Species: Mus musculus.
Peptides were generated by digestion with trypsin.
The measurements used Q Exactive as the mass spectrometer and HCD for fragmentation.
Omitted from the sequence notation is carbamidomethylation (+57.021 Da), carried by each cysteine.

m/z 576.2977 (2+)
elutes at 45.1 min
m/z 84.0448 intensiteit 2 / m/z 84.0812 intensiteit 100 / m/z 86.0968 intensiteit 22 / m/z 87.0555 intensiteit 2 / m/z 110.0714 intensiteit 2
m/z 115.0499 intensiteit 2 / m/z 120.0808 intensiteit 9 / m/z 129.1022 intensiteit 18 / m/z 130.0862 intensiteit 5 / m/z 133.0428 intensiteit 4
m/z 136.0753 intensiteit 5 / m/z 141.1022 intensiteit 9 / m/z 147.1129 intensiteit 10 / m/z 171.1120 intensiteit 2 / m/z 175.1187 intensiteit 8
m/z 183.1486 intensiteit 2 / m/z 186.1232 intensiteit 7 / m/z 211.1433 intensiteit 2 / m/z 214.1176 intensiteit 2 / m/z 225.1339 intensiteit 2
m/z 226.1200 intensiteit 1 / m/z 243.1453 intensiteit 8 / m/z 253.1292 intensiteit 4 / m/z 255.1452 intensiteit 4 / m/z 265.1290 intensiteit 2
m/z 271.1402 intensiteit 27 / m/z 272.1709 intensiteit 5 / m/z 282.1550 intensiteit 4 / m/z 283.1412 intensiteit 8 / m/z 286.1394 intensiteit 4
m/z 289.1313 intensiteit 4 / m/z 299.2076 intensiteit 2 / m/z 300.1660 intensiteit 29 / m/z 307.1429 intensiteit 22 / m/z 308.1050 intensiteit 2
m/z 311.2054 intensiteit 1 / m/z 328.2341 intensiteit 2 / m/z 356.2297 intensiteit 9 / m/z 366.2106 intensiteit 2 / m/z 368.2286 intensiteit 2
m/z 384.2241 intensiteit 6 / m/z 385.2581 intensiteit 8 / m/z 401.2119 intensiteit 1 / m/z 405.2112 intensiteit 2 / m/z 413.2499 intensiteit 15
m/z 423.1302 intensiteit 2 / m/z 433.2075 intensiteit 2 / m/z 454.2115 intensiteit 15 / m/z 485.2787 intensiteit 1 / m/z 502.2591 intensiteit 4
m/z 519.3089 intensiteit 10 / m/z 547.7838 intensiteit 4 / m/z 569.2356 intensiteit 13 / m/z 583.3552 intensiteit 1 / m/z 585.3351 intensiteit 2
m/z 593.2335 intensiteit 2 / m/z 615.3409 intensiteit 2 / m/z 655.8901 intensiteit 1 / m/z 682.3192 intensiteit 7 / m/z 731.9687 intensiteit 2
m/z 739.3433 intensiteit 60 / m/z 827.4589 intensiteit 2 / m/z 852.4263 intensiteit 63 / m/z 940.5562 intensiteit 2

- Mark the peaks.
  Imm-K-NH3 84.0812 | y(7) 852.4263 | y(6) 739.3433 | b(2) 300.1660 | y(2) 307.1429 | Imm-L/I 86.0968 | y(1)-H2O 129.1022 | b(3) 413.2499 | y(3) 454.2115 | y(4) 569.2356 | y(1) 147.1129 | Imm-F 120.0808 | K[+114.0429]I internal 356.2297 | b(2)-NH3 283.1412 | a(3) 385.2581 | y(5) 682.3192 | y(1)-NH3 130.0862 | a(2) 272.1709 | y(8)++ 547.7838 | GLD internal 286.1394 | Imm-C(cam) 133.0428 | b(2)-H2O 282.1550 | y(2)-H2O 289.1313 | FC internal 308.1050 | K[+114.0429]I-CO internal 328.2341 | GLDF internal 433.2075 | IG internal 171.1120 | DFC internal 423.1302 | b(5) 583.3552

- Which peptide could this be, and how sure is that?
  GK[+114.0429]IGLDFCK - 99%

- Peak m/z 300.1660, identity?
  m/z 300.1660: b(2), the first 2 residues (GK), charge 1+.